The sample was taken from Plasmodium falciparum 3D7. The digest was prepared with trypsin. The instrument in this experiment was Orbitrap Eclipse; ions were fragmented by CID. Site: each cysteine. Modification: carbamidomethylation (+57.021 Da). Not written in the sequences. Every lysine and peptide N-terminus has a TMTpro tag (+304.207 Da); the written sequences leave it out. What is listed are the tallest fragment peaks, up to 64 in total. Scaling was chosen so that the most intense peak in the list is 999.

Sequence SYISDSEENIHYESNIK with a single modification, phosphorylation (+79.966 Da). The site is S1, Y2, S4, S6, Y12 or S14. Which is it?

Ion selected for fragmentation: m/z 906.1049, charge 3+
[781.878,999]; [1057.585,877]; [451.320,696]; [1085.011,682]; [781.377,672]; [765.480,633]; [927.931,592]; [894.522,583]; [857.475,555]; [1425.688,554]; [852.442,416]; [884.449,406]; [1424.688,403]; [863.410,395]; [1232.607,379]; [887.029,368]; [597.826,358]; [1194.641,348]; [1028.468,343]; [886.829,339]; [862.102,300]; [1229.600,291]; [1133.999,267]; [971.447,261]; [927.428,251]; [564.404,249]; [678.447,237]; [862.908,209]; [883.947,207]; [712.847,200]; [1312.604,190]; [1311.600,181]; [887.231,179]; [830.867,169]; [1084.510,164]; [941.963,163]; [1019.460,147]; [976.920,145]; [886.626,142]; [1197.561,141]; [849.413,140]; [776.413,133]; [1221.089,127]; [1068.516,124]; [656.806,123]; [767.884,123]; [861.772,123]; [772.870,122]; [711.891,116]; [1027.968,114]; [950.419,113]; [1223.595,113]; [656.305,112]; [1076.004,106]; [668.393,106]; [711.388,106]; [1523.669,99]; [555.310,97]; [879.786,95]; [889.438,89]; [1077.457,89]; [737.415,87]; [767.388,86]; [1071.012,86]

ion(s): b2 at 555.310 and b3 at 668.393 | fits: S4 | does not fit: Y2. y12++ at 883.947 and b5 at 950.419: consistent with S4, not with S6. S4, not S1, is consistent with b2 at 555.310 and b3 at 668.393. The peptide is SYIS(ph)DSEENIHYESNIK, with the modification on S4.

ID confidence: 98%
What each peak is:
b11-H3PO4++ M+1 781.88
y6 1057.59
y1 451.32
b11-H3PO4++ 781.38
y4 765.48
y5 894.52
b10-H3PO4 M+1 1425.69
b5-H3PO4 852.44
y12++ M+1 884.45
b10-H3PO4 1424.69
b12-H3PO4++ M+1 863.41
y7++ 597.83
y7 1194.64
b13-H3PO4++ 927.43
y2 564.40
y3 678.45
b12-H3PO4++ 862.91
y12++ 883.95
b9-H3PO4 M+1 1312.60
b9-H3PO4 1311.60
b16-H3PO4++ 1084.51
b8-H3PO4 1197.56
b7-H3PO4 1068.52
y9++ M+1 711.89
b15-H3PO4++ 1027.97
b5 950.42
b3 668.39
y9++ 711.39
b2 555.31
b4-H3PO4 737.42